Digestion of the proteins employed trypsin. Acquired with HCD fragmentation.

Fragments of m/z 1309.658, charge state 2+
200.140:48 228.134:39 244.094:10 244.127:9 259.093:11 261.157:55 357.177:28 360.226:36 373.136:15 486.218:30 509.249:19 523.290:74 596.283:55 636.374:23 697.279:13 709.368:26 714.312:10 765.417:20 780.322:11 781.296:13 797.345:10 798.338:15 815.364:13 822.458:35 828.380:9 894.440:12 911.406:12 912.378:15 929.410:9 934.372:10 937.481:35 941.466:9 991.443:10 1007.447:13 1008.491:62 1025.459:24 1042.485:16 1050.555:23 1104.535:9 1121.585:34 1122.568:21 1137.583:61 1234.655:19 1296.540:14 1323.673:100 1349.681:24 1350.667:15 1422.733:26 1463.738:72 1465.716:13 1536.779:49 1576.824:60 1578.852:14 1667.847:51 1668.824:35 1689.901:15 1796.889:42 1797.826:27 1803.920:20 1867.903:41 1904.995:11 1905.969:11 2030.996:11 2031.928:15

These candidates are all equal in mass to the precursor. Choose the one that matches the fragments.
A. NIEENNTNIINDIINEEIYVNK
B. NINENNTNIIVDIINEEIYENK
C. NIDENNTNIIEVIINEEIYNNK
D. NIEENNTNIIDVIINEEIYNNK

The answer is A, NIEENNTNIINDIINEEIYVNK.

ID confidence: high
What each peak is: {"a2": 200.140, "b2": 228.134, "int(EN)": 244.094, "y2-NH3": 244.127, "int(EE)": 259.093, "y2": 261.157, "b3": 357.177, "y3": 360.226, "int(EEN)": 373.136, "b4": 486.218, "y4": 523.290, "y5": 636.374, "b6-NH3": 697.279, "b6": 714.312, "y6": 765.417, "b7-H2O": 797.345, "b7-NH3": 798.338, "b7": 815.364, "y7": 894.440, "b8-NH3": 912.378, "b8": 929.410, "y8": 1008.491, "b9-NH3": 1025.459, "b9": 1042.485, "y9": 1121.585, "y19-H2O^2": 1122.568, "y10": 1234.655, "y11": 1349.681, "y12": 1463.738, "y13": 1576.824, "y14": 1689.901, "y15": 1803.920, "y16": 1904.995}
Apparently also in the isolation window: LASDDSYAEMNVWSLDIISGYNR, charge 2, m/z 1310.11; its peaks: y4 509.249, y5 596.283, y6 709.368, y8 937.481, y9 1050.555, b12 1296.540, y11 1323.673, y12 1422.733, y13 1536.779, y16 1867.903